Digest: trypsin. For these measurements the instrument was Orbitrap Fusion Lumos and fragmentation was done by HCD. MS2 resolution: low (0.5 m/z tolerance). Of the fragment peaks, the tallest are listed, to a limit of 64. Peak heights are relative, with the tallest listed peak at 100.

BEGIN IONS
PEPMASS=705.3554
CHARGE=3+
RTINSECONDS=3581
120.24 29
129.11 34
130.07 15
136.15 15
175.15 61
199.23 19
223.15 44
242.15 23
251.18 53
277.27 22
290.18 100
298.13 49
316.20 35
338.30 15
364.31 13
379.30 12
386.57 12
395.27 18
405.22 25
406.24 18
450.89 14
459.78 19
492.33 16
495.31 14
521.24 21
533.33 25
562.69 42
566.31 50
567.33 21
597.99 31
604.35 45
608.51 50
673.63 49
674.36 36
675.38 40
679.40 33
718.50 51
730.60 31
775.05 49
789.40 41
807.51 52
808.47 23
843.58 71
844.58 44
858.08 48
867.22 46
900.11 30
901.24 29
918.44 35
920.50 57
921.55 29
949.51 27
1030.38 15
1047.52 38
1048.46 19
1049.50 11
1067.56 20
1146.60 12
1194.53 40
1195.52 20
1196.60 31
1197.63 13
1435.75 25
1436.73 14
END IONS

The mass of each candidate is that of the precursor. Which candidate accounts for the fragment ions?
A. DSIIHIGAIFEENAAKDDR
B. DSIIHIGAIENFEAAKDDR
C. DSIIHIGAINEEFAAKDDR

The answer is A. Matches among the b and y ions: 26 for A, 20 for B and 19 for C.

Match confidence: 0.99
What each peak is: 175.15 (y(1)+ +R), 290.18 (y(2)+ +D), 405.22 (y(3)+ +D), 533.33 (y(4)+ +K), 604.35 (y(5)+ +A), 675.38 (y(6)+ +A), 338.30 (y(6)++), 789.40 (y(7)+ +N), 918.44 (y(8)+ +E), 459.78 (y(8)++), 1047.52 (y(9)+ +E), 1194.53 (y(10)+ +F), 597.99 (y(10)++), 1435.75 (y(13)+ +GAI), 718.50 (y(13)++), 775.05 (y(14)++ +I), 843.58 (y(15)++ +H), 562.69 (y(15)+++), 900.11 (y(16)++ +I), 316.20 (b(3)+ +DSI), 566.31 (b(5)+ +IH), 679.40 (b(6)+ +I), 807.51 (b(8)+ +GA), 920.50 (b(9)+ +I), 1067.56 (b(10)+ +F), 1196.60 (b(11)+ +E), 298.13 (b(3)-H2O+), 395.27 (y(7)++ or b(8)-H2O++), 120.24 (imm(F)), 567.33 (b(5)+ M+1), 808.47 (b(8)+ M+1), 921.55 (b(9)+ M+1), 1048.46 (y(9)+ M+1), 1195.52 (y(10)+ M+1), 1197.63 (b(11)+ M+1), 1436.73 (y(13)+ M+1)